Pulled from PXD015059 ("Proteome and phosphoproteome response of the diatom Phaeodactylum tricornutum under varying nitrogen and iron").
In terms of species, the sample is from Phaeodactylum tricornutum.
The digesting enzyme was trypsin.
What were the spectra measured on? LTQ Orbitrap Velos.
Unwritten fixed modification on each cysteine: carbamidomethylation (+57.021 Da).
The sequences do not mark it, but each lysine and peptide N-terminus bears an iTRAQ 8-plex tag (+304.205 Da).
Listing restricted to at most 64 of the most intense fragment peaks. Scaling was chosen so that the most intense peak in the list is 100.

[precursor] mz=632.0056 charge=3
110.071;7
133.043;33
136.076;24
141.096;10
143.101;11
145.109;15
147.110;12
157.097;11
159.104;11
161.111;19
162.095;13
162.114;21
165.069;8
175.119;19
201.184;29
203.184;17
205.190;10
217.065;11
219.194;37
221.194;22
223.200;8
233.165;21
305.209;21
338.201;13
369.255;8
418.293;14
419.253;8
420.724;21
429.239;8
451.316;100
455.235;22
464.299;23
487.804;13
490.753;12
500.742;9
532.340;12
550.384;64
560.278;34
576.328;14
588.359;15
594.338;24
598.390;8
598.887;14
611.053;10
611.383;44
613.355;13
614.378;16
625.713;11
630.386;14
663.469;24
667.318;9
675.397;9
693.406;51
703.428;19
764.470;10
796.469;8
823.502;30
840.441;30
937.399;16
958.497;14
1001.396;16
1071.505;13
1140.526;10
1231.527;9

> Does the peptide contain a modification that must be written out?
Yes, record oxidation on M5.

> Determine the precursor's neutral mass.
It comes to 1892.995 Da, via (m/z − 1.00728) × 3.

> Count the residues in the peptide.
Residues: 11.

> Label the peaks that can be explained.
  451.316 y1+ +K
  550.384 y2+ +V
  663.469 y3+ +L
  823.502 y4+ +C
  594.338 b3+ +STT
  693.406 b4+ +V
  840.441 b5+ +M[Oxidation]
  1071.505 b7+ +CA
  1231.527 b8+ +C
  576.328 b3-H2O+
  675.397 b4-H2O+
  133.043 immonium C(cam)
  305.209 cleaved tag

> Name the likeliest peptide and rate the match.
STTVM[Oxidation]CACLVK
Conf.: high
Lower-ranked matches: none close

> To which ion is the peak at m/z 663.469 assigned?
The signal at m/z 663.469 is annotated y3+: the last 3 residues (LVK), charge 1+.

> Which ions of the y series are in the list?
y1, y2, y3 and y4.

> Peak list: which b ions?
b3, b4, b5, b7 and b8.